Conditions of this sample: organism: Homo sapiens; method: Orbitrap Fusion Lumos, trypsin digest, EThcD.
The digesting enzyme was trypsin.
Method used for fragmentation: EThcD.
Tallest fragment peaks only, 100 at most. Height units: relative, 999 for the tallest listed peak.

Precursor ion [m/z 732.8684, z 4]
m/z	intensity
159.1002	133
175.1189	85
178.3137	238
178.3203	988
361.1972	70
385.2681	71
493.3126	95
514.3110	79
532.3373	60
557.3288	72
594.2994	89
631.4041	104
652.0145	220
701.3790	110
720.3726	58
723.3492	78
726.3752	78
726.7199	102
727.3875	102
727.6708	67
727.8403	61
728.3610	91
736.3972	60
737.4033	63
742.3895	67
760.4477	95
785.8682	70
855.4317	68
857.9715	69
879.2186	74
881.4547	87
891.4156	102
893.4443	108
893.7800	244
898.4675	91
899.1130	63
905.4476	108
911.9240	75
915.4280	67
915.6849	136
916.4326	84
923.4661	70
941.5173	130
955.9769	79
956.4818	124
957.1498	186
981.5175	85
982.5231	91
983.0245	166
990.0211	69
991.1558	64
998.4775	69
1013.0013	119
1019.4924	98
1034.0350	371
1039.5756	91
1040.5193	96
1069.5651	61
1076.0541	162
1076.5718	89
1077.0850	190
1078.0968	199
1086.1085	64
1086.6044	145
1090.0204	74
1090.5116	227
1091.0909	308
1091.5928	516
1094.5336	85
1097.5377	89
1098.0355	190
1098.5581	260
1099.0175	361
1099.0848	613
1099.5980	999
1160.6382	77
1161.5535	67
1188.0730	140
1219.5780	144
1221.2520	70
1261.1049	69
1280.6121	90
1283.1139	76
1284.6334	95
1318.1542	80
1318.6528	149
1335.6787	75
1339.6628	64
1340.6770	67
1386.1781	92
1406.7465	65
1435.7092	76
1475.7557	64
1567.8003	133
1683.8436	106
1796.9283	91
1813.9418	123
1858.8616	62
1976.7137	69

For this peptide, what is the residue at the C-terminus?
The residue is arginine (R).

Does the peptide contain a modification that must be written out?
None to report.

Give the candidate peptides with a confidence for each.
{"YALKDQDALLNPDHIADNYWFLHR": "near certain, 99%"}

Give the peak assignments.
ion	m/z
z1	159.1002
y1	175.1189
c4	493.3126
z11²⁺	728.3610
c6	736.3972
z5	742.3895
z12²⁺	785.8682
z14²⁺	891.4156
z22³⁺	893.4443
z22³⁺+i	893.7800
c16²⁺	898.4675
y15²⁺	955.9769
y15²⁺+i	956.4818
c18²⁺	1013.0013
z7	1019.4924
c19²⁺	1094.5336
z18²⁺	1097.5377
z18²⁺+i	1098.0355
z19²⁺	1161.5535
c21²⁺	1261.1049
z21²⁺	1283.1139
z10	1318.6528
z22²⁺	1339.6628
c23²⁺	1386.1781